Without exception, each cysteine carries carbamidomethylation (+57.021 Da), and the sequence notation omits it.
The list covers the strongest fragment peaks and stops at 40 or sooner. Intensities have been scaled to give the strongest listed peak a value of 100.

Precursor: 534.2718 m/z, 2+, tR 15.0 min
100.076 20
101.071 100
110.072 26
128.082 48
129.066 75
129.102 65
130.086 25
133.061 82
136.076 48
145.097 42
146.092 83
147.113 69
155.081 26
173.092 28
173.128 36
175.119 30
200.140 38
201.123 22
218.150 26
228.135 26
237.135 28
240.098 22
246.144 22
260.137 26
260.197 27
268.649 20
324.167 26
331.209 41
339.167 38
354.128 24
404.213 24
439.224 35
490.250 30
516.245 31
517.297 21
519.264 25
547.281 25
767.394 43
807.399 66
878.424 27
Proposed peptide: ATQSYLQEK
Probability: 99%
Elemental formula: C46H74N12O17 | Calculated mass: 1066.5295 Da | Precursor error: -0.4 ppm | Share of listed intensity explained: 37% | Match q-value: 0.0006 | Protein: YLP motif-containing protein 1 (YLPM1, P49750) | Order taken from the database: A1-T2, S4-Y5, Q7-E8
Ions assigned: 101.071 Imm-Q, 129.102 y1-H2O, 130.086 y1-NH3, 136.076 Imm-Y, 145.097 a2, 147.113 y1, 155.081 b2-H2O, 173.092 b2, 404.213 y3, 439.224 y7-H2O++, 517.297 y4, 767.394 y6, 878.424 y7-NH3

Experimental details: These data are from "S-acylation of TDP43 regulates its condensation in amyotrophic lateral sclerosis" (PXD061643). The sample analysed here came from Homo sapiens. Recorded for this sample: strain: SH-SY5Y; material: cells; genotype: TurboID-TDP43 wild type; extract: streptavidin pull-down. The enzyme used for digestion was trypsin. Mass spectrometer: Q Exactive. Fragmentation method: HCD.